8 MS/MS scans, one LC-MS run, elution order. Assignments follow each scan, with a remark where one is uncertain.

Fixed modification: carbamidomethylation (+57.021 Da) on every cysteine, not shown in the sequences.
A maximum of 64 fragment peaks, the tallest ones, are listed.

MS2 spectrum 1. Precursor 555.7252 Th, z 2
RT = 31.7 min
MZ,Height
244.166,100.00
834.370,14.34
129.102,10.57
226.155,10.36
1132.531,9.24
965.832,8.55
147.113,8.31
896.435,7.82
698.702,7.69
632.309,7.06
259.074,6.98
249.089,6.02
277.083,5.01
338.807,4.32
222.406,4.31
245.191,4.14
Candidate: M[Oxidation]ESCDLDPK (85%)
Modifications: oxidation on M1
Assigned peaks: 147.113 (y1) | 244.166 (y2) | 834.370 (y7) | 277.083 (b2) | 129.102 (y1-H2O) | 226.155 (y2-H2O) | 259.074 (b2-H2O) | 249.089 (a2)

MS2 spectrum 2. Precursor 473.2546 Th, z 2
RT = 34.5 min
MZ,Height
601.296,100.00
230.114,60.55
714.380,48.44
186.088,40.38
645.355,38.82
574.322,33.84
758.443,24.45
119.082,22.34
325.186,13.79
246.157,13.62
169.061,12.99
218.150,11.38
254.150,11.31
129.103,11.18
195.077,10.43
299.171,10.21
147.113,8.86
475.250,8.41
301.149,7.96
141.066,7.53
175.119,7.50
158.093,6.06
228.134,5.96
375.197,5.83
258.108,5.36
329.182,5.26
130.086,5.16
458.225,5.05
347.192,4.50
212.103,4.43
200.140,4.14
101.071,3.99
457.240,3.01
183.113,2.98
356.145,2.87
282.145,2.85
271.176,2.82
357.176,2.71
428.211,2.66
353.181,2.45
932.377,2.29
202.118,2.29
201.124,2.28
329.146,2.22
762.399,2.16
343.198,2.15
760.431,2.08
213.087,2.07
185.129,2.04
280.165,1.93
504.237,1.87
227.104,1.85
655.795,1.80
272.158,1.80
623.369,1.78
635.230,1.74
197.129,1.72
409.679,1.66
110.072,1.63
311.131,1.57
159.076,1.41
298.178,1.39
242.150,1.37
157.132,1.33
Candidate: QTVLEEAR (60%); or AKELEEAR (20%)
The fragments do not clearly separate these candidates.
Assigned peaks, assuming the first: 175.119 (y1) | 246.157 (y2) | 375.197 (y3) | 504.237 (y4) | 230.114 (b2) | 329.182 (b3) | 158.093 (y1-NH3) | 212.103 (b2-H2O) | 213.087 (b2-NH3) | 101.071 (a1) | 202.118 (a2)
Likely also present: ANLAVQEAK/2 at m/z 472.26, with 147.113 (y1) | 186.088 (b2) | 218.150 (y2) | 299.171 (b3) | 347.192 (y3) | 475.250 (y4) | 574.322 (y5) | 645.355 (y6) | 758.443 (y7)

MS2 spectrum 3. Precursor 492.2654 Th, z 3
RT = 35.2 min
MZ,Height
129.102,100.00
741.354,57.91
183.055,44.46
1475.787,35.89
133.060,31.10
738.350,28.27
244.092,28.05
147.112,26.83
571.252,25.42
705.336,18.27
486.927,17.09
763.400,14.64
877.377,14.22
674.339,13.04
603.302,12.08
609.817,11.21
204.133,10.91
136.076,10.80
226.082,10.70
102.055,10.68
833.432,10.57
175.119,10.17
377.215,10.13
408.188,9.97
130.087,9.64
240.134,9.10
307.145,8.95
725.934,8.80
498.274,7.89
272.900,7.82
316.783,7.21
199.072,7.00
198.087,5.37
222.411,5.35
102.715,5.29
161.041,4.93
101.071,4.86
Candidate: KQTGNIKDGDLTGK (90%)
Modifications: none
Assigned peaks: 147.112 (y1) | 204.133 (y2) | 705.336 (y7) | 833.432 (y8) | 609.817 (y12 2+) | 129.102 (y1-H2O) | 130.087 (y1-NH3) | 240.134 (b2-NH3) | 377.215 (b7-NH3 2+) | 101.071 (imm. Q)

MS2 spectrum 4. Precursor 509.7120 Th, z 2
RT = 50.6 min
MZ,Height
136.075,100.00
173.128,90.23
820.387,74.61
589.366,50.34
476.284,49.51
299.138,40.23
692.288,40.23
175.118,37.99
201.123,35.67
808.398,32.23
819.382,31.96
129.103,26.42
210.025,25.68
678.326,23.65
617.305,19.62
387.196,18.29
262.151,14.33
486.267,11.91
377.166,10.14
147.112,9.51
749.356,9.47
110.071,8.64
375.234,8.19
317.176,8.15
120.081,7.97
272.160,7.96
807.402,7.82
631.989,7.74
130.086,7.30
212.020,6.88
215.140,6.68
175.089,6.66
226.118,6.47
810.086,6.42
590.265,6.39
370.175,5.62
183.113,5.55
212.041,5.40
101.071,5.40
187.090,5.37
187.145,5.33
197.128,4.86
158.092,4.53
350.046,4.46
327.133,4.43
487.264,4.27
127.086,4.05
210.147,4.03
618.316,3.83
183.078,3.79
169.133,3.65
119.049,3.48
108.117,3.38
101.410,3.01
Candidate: no reliable match
A peptide near this m/z would explain some peaks: TVAMMVPDR/2 at m/z 510.25, with 175.118 (y1) | 201.123 (b2) | 272.160 (b3) | 387.196 (y3) | 486.267 (y4) | 617.305 (y5) | 819.382 (y7)

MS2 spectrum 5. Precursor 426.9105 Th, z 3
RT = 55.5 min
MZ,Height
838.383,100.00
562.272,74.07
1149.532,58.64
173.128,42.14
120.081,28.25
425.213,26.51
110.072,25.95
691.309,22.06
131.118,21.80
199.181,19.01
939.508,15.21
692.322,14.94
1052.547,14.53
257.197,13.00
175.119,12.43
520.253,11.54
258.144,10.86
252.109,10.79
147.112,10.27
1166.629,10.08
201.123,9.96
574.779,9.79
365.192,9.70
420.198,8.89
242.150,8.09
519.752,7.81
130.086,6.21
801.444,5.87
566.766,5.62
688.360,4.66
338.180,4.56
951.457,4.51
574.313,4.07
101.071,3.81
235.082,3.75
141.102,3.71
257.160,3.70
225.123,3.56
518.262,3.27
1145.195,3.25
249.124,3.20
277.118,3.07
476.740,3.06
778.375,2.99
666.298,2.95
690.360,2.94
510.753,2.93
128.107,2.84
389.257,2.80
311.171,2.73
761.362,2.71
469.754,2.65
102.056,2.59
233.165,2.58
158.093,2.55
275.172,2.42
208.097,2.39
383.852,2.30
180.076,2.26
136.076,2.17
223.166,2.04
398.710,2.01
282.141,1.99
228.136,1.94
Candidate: LLNHLNGEIQK (99%)
Modifications: none
Assigned peaks: 147.112 (y1) | 275.172 (y2) | 574.313 (y5) | 688.360 (y6) | 801.444 (y7) | 469.754 (y8 2+) | 1052.547 (y9) | 130.086 (y1-NH3) | 257.160 (y2-H2O) | 258.144 (y2-NH3) | 518.262 (y9-NH3 2+) | 199.181 (a2) | 101.071 (imm. Q) | 102.056 (imm. E) | 110.072 (imm. H)
Likely also present: IQSIFEHSYR/3 at m/z 427.22, with 175.119 (y1) | 242.150 (b2) | 338.180 (y2) | 425.213 (y3) | 562.272 (y4) | 691.309 (y5) | 838.383 (y6)

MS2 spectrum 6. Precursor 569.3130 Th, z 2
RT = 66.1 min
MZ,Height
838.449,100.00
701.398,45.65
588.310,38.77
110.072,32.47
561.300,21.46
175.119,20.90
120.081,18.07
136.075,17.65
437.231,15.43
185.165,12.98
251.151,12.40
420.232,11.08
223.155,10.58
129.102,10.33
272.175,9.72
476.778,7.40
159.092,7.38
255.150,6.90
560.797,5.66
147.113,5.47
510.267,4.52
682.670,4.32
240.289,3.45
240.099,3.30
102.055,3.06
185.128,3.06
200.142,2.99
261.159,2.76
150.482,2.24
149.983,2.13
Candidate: WLHINLADR (65%)
Assigned peaks: 175.119 (y1) | 588.310 (y5) | 701.398 (y6) | 838.449 (y7) | 437.231 (b3) | 272.175 (a2) | 560.797 (prec-NH3 2+) | 185.128 (int. LA) | 223.155 (int. LH-CO) | 251.151 (int. LH) | 110.072 (imm. H) | 159.092 (imm. W)

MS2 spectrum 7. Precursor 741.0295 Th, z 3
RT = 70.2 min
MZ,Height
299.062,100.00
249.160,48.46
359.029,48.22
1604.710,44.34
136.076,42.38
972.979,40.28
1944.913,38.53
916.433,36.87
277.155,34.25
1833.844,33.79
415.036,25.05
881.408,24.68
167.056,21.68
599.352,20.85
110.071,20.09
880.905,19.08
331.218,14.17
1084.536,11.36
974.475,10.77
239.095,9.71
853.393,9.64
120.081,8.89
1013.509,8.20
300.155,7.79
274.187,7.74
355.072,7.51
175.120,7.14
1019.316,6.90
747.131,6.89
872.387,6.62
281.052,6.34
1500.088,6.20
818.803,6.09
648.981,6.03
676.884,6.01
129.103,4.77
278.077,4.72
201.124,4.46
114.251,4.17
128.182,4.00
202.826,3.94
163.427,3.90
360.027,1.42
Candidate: YLIAGVNYGGHITDDWDRR (90%)
Modifications: none
Assigned peaks: 175.120 (y1) | 331.218 (y2) | 1604.710 (y13) | 880.905 (y15 2+) | 916.433 (y16 2+) | 1944.913 (y17) | 972.979 (y17 2+) | 648.981 (y17 3+) | 277.155 (b2) | 872.387 (y15-NH3 2+) | 599.352 (b6-H2O) | 249.160 (a2) | 110.071 (imm. H) | 136.076 (imm. Y) | 881.408 (y15 2+ M+1)

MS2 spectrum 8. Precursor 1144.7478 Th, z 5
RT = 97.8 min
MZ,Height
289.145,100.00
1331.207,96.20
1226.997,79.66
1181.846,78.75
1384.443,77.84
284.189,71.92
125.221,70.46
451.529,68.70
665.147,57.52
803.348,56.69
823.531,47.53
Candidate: unknown

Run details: The sample analysed here came from Drosophila melanogaster. The sample: strain: w1118; material: sperm from seminal vesicles; time: 7 days old; medium: cornmeal medium. The protease used was trypsin. Instrument for these spectra: Q Exactive.